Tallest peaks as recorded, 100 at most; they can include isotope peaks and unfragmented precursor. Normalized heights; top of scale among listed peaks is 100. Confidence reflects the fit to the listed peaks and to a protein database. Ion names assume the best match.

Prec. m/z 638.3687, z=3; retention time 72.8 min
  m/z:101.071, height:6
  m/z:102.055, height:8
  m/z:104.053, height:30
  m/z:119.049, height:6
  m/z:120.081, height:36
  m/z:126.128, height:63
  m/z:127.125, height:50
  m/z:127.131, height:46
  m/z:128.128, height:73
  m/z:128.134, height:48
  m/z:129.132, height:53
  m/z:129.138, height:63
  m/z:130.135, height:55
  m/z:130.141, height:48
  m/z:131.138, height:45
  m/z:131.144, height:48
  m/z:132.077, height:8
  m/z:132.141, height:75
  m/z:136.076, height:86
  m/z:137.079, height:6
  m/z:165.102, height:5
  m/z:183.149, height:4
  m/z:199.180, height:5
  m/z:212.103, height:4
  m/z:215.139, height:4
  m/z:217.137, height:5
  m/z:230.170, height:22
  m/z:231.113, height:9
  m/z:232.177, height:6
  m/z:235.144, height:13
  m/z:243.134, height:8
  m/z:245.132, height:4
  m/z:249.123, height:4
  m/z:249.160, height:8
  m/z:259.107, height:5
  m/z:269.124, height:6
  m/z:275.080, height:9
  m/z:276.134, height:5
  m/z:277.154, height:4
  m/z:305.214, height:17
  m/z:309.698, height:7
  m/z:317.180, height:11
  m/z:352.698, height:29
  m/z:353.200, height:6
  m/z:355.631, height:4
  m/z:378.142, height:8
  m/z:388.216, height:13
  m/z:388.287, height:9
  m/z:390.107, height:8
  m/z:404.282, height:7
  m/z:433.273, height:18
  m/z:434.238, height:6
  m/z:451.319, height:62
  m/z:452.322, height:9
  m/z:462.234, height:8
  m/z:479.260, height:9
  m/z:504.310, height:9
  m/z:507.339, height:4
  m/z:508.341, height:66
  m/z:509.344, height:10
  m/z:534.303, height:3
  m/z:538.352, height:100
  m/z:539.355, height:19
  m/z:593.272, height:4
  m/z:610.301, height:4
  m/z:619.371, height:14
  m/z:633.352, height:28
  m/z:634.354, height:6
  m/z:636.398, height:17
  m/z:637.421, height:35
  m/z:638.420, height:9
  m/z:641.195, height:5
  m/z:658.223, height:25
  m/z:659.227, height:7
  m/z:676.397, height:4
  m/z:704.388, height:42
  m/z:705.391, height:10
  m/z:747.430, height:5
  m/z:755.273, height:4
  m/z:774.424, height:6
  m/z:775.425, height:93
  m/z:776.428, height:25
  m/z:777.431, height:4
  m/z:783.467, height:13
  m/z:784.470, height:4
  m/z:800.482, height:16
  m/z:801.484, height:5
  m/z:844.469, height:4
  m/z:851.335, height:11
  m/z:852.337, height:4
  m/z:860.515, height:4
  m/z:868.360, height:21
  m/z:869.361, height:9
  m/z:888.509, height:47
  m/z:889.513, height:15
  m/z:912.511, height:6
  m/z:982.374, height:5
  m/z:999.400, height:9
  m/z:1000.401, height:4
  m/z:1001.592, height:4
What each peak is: y1+ +K[+304.2071] (451.319), y2+ +G (508.341), y3+ +Q (636.398), y4+ +F (783.467), y5+ +E (912.511), b1+ +[+304.2071]-Q (433.273), b2+ +A (504.310), b3+ +E (633.352), b4+ +A (704.388), b5+ +A (775.425), b6+ +L (888.509), b7+ +I (1001.592), y3-NH3+ (619.371), a4+ (676.397), a5+ (747.430), a6+ (860.515), imm(Q) (101.071), imm(E) (102.055), imm(F) (120.081), cleaved tag (305.214), reporter (126.128), reporter (127.125), reporter (127.131), reporter (128.128), reporter (128.134), reporter (129.132), reporter (129.138), reporter (130.135), reporter (130.141), reporter (131.138), reporter (131.144), reporter (132.141), y1+ isotope (452.322), y2+ isotope (509.344), b3+ isotope (634.354), b4+ isotope (705.391), b5+ isotope (776.428), b5+ 2nd isotope (777.431), y4+ isotope (784.470), b6+ isotope (889.513)
Top candidate: [+304.2071]-QAEAALIEFQGK[+304.2071] (prob. 99%)
Error: -3.8 ppm
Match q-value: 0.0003
Measured neutral mass: 1912.084 Da

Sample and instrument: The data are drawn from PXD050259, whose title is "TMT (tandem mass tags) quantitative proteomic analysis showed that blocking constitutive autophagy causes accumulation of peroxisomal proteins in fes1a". Source species: Arabidopsis thaliana. The proteins had been digested by trypsin. Fragmentation: HCD; instrument: Q Exactive HF.